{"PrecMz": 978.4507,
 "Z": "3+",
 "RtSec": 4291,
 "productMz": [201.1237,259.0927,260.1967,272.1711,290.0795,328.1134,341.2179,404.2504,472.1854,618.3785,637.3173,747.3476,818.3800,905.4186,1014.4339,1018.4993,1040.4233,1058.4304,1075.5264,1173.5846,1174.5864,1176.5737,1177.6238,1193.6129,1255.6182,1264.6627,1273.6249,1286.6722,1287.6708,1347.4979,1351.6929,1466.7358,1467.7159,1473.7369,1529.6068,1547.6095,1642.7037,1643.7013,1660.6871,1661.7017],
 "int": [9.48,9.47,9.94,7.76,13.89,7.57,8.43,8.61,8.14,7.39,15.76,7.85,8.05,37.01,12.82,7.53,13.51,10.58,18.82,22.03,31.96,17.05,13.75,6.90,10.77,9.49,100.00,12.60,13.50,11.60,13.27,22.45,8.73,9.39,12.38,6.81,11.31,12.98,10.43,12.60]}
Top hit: unidentified
Observed mass: 2932.330 Da

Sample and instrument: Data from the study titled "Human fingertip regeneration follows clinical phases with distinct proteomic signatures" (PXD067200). The sample comes from Homo sapiens. Sample conditions: material: wound fluid; clinical group: fingertip amputation wound; treatment: silicone finger cap. Enzyme: trypsin. What were the spectra measured on? Q Exactive HF.